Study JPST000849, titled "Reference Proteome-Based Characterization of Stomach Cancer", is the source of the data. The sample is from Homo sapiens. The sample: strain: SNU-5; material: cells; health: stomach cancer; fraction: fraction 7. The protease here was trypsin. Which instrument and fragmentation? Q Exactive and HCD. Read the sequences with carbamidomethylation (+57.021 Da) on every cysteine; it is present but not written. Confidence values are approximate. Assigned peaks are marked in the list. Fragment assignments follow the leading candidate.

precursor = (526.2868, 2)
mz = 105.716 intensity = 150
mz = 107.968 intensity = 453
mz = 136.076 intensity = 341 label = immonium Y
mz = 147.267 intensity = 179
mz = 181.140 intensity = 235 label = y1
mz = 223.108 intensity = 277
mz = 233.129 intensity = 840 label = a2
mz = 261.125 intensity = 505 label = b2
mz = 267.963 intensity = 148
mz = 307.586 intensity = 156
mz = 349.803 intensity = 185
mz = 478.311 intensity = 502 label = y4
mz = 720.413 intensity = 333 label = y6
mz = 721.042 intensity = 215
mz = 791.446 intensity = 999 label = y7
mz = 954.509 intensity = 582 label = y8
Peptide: PYANQPTVR[+6.0201]
Chance of being right: 99%
Mods: a heavy SILAC label on R9 | Formula: C40[13C]6H72N14O14 | Error: +3.5 ppm | Matched intensity: 71% | Organism: Homo sapiens